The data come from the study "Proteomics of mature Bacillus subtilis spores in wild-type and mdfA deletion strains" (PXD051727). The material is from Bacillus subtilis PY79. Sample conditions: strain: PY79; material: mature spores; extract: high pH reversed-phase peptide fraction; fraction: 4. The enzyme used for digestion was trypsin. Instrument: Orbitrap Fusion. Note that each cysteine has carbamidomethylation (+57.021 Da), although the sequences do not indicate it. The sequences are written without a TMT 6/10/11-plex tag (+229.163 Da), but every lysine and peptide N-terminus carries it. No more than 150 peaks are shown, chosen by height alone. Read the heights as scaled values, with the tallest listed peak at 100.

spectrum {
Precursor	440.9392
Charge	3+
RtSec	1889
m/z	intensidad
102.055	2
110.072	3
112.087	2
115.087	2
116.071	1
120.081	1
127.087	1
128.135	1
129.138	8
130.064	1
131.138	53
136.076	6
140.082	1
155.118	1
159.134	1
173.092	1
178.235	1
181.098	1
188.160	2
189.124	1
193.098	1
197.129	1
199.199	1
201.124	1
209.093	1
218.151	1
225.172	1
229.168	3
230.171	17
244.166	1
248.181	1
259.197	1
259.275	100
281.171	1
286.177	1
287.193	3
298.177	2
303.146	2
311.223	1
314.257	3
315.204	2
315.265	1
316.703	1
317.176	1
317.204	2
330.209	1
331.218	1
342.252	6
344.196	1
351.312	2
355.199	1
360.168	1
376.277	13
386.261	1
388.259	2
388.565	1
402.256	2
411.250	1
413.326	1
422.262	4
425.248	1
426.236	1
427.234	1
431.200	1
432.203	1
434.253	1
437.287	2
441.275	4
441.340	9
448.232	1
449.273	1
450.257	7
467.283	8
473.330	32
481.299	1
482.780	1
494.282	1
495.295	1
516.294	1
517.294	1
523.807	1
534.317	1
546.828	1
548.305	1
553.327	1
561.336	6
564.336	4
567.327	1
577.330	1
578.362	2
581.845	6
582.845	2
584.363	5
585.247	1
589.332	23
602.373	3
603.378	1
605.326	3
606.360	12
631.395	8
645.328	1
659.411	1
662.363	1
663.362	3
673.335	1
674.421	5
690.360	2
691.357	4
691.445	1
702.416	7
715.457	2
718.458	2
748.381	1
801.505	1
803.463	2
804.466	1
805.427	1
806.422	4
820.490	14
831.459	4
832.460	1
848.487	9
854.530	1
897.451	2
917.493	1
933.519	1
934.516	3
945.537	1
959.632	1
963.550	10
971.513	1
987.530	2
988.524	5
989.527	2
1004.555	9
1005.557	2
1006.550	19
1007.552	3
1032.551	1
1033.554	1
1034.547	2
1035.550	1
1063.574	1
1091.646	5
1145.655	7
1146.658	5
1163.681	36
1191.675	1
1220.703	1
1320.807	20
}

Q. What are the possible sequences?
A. GYRIEPK [0.99]

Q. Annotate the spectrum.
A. 131.138: reporter; 473.330: y2; 589.332: b3-NH3; 1320.807: precursor; 230.171: intact tag; 820.490: a5; 376.277: y1; 606.360: b3; 848.487: b5; 129.138: reporter; 702.416: b4-NH3; 450.257: b2; 136.076: imm. Y; 584.363: y3-H2O; 831.459: b5-NH3; 422.262: a2; 287.193: b1; 602.373: y3; 102.055: imm. E; 715.457: y4; 112.087: imm. R-NH3; 578.362: a3; 832.460: b5-NH3 13C; 259.197: a1; 854.530: y5-NH3; 945.537: b6; 603.378: y3 13C; 128.135: reporter